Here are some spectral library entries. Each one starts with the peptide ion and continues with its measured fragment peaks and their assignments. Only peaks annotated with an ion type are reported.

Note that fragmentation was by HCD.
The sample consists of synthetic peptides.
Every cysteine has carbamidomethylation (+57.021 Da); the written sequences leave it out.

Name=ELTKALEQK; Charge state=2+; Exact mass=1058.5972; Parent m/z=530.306
129.102; 69.19 <y1-H2O>
130.087; 17.04 <y1-NH3>
147.113; 34.86 <y1>
215.139; 40.94 <a2>
225.124; 6.84 <b2-H2O>
230.149; 12.92 <int TK>
243.134; 14.79 <b2>
257.161; 9.99 <y2-H2O>
258.144; 18.30 <y2-NH3>
275.171; 16.05 <y2>
404.213; 7.07 <y3>
409.242; 22.36 <y7(2+)>
465.788; 11.10 <y8(2+)>
517.295; 11.80 <y4>
521.302; 100.00 <precursor-H2O(2+)>
525.305; 9.91 <b5-H2O>
543.314; 8.33 <b5>
588.333; 31.49 <y5>
716.428; 18.32 <y6>
767.438; 8.81 <b7-H2O>
785.430; 9.53 <b7>
817.479; 40.62 <y7>
Confidence in the match: confident, 99%

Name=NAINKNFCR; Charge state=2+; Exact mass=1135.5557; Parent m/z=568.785
112.086; 14.68 <imm R-NH3>
120.081; 27.05 <imm F>
158.092; 75.71 <a2>
175.119; 60.12 <y1>
186.088; 68.13 <b2>
299.171; 22.89 <b3>
335.149; 10.81 <y2>
419.701; 12.68 <y6(2+)>
482.221; 22.88 <y3>
596.259; 51.65 <y4>
724.353; 41.97 <y5>
821.376; 29.28 <y6-NH3>
838.399; 100.00 <y6>
951.482; 39.85 <y7>
Confidence in the match: confident, 99%

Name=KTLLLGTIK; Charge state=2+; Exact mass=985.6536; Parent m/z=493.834
129.102; 77.69 <y1-H2O>
130.087; 5.77 <y1-NH3>
147.113; 14.92 <y1>
212.139; 4.36 <b2-H2O>
213.123; 4.01 <b2-NH3>
230.150; 7.75 <b2>
260.198; 3.78 <y2>
326.208; 1.59 <b3-NH3>
328.223; 1.60 <int TLL>
343.234; 3.10 <b3>
361.244; 1.61 <y3>
400.255; 1.71 <y4-H2O>
418.266; 11.64 <y4>
439.292; 2.04 <b4-NH3>
456.318; 3.29 <b4>
484.829; 58.46 <precursor-H2O(2+)>
485.324; 100.00 <precursor-NH3(2+)>
531.350; 17.71 <y5>
569.405; 4.29 <b5>
644.435; 20.70 <y6>
709.461; 3.73 <b7-H2O>
727.471; 4.56 <b7>
739.508; 1.74 <y7-H2O>
757.519; 53.10 <y7>
822.547; 5.99 <b8-H2O>
840.555; 23.13 <b8>
858.567; 92.43 <y8>
Confidence in the match: confident, 99%

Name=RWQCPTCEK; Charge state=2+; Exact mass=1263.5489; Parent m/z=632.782
129.103; 20.30 <y1-H2O>
130.087; 10.32 <y1-NH3>
133.043; 6.84 <imm C(cam)>
147.113; 32.32 <y1>
258.145; 14.77 <y2-H2O>
276.156; 17.65 <y2>
290.081; 5.73 <int CE>
406.188; 4.21 <b6-H2O(2+)>
415.193; 7.22 <b6(2+)>
436.186; 20.78 <y3>
471.247; 21.03 <b3>
614.253; 4.13 <b4-NH3>
616.272; 5.40 <y5-H2O>
623.778; 45.30 <precursor-H2O(2+)>
624.271; 100.00 <precursor-NH3(2+)>
794.321; 9.81 <y6>
801.385; 4.50 <a6>
811.364; 5.67 <b6-H2O>
812.357; 4.24 <b6-NH3>
829.378; 27.29 <b6>
961.416; 4.87 <a7>
989.411; 23.85 <b7>
1090.461; 7.14 <a8>
1108.461; 5.54 <y8>
1118.452; 40.06 <b8>
Confidence in the match: confident, 99%

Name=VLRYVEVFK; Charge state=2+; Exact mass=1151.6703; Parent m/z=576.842
120.081; 49.20 <imm F>
129.103; 41.65 <y1-H2O>
130.087; 28.68 <y1-NH3>
147.113; 58.32 <y1>
185.165; 6.22 <a2>
213.160; 2.63 <b2>
276.171; 10.28 <y2-H2O>
294.181; 61.78 <y2>
369.261; 6.77 <b3>
380.722; 9.23 <b6(2+)>
393.250; 13.04 <y3>
430.257; 2.82 <b7(2+)>
522.293; 3.96 <y4>
527.312; 2.06 <y8(2+)>
532.327; 2.63 <b4>
567.833; 2.24 <precursor-H2O(2+)>
603.399; 4.06 <a5>
631.395; 8.54 <b5>
732.443; 7.22 <a6>
743.414; 2.23 <b6-NH3>
760.436; 100.00 <b6>
784.425; 3.67 <y6>
831.511; 18.24 <a7>
859.505; 79.50 <b7>
923.500; 3.71 <y7-NH3>
940.526; 2.02 <y7>
978.578; 22.54 <a8>
1006.575; 38.37 <b8>
Confidence in the match: confident, 99%

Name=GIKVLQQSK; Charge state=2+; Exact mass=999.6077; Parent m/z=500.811
129.102; 69.30 <y1-H2O>
130.087; 2.27 <y1-NH3>
143.118; 23.41 <a2>
147.113; 6.96 <y1>
171.113; 7.82 <b2>
234.145; 8.43 <y2>
299.208; 6.69 <b3>
341.258; 1.45 <int IKV>
344.194; 2.13 <y3-H2O>
345.177; 2.79 <y3-NH3>
362.204; 7.36 <y3>
370.283; 2.34 <a4>
380.266; 5.46 <b4-H2O>
398.277; 25.70 <b4>
407.246; 10.52 <y7-NH3(2+)>
415.759; 100.00 <y7(2+)>
472.247; 2.73 <y4-H2O>
472.302; 3.22 <y8(2+)>
473.237; 4.88 <y4-NH3>
483.366; 1.53 <a5>
490.263; 14.56 <y4>
511.361; 8.24 <b5>
603.347; 51.23 <y5>
639.419; 3.45 <b6>
684.405; 2.29 <y6-H2O>
702.416; 61.57 <y6>
813.492; 1.67 <y7-NH3>
830.511; 23.53 <y7>
854.511; 2.51 <b8>
Confidence in the match: confident, 99%